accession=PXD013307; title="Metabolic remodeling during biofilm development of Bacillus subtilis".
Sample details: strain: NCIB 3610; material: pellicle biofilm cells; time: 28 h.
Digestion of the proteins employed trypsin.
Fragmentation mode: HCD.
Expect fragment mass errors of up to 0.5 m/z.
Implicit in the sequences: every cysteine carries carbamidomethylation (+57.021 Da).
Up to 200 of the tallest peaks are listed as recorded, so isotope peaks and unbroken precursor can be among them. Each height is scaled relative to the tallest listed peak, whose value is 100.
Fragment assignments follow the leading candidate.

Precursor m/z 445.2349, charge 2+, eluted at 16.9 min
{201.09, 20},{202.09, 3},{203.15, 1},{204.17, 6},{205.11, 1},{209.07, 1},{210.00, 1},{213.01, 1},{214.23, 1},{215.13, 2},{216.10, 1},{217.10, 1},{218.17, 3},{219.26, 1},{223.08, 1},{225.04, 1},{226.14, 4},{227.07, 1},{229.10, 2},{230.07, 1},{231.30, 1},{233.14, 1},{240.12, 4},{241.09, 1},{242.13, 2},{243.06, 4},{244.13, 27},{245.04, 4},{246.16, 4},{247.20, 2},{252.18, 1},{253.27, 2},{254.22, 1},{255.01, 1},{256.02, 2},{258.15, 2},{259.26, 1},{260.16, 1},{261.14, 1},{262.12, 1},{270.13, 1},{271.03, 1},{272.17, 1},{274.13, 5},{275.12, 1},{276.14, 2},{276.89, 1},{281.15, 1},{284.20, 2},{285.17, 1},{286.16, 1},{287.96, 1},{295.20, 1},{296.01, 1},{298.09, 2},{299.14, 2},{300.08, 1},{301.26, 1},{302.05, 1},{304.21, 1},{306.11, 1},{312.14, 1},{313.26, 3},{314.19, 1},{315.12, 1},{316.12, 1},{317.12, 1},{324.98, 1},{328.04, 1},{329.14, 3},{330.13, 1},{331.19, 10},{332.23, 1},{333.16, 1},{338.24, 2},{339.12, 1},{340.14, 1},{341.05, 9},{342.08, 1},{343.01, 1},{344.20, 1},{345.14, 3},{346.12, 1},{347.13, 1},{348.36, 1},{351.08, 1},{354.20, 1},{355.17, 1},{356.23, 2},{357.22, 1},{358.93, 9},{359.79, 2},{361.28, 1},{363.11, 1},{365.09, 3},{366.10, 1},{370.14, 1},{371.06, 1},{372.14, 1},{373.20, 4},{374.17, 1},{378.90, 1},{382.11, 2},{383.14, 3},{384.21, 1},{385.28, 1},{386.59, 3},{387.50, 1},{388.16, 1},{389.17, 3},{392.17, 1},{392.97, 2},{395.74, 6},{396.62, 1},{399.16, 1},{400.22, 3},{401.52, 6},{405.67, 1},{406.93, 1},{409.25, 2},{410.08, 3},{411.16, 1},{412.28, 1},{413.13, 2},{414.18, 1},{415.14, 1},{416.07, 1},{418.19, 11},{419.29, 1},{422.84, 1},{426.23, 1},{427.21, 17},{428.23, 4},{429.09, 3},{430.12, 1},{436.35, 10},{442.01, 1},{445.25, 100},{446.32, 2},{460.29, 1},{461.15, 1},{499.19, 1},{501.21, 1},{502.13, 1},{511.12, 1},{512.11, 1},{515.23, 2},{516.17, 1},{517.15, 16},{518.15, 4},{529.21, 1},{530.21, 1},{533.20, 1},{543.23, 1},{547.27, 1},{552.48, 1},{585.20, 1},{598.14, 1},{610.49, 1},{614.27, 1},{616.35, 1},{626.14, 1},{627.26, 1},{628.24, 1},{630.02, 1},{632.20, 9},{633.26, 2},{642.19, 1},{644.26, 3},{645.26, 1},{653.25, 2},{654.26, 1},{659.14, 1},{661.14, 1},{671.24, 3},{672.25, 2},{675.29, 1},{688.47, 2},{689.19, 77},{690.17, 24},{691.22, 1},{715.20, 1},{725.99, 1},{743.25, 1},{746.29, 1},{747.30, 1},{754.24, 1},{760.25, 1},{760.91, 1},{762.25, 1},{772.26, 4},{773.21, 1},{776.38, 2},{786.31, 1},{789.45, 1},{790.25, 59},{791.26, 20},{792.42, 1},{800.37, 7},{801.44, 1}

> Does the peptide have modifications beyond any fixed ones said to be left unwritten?
Nope.

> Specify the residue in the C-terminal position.
It is lysine (K).

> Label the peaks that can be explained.
y2+ +PK = 244.13, y3+ +S = 331.19, y4+ +S = 418.19, y5+ +V = 517.15, y6+ +D = 632.20, y7+ +G = 689.19, y8+ +T = 790.25, b2+ +VT = 201.09, b3+ +G = 258.15, b4+ +D = 373.20, y2-H2O+ = 226.14, y4-H2O+ = 400.22, b3-H2O+ = 240.12, p-H2O++ = 436.35, b4+ iso1 = 374.17, y4+ iso1 = 419.29, y5+ iso1 = 518.15, y6+ iso1 = 633.26, y7+ iso1 = 690.17, y8+ iso1 = 791.26

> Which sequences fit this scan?
VTGDVSSPK - 0.99

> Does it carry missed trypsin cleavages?
Zero missed sites.